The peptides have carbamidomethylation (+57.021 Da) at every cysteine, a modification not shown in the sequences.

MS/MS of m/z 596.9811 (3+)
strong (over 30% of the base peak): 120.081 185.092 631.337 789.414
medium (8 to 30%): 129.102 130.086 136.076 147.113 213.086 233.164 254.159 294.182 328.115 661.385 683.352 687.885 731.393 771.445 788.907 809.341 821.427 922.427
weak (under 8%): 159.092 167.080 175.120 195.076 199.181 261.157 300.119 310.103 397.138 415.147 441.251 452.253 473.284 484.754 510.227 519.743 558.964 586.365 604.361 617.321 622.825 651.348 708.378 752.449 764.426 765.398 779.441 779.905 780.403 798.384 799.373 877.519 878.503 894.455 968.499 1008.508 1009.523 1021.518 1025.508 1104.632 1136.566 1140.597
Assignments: 147.113: y1; 452.253: y4; 651.348: y6; 764.426: y7; 877.519: y8; 1104.632: y10; 821.427: y15^2; 261.157: b2; 1025.508: b9; 129.102: y1-H2O; 130.086: y1-NH3; 233.164: a2; 120.081: imm F
Suggested sequence: FLDDGHNILLAQSFAK
Probability: 99%
Modified residues: none
Theoretical neutral mass: 1787.9206 Da
Error: +0.5 ppm
Bonds covered: 8 of 15
Measured neutral mass: 1787.921 Da

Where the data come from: Proteolytic enzyme: trypsin. Measured on Q Exactive HF.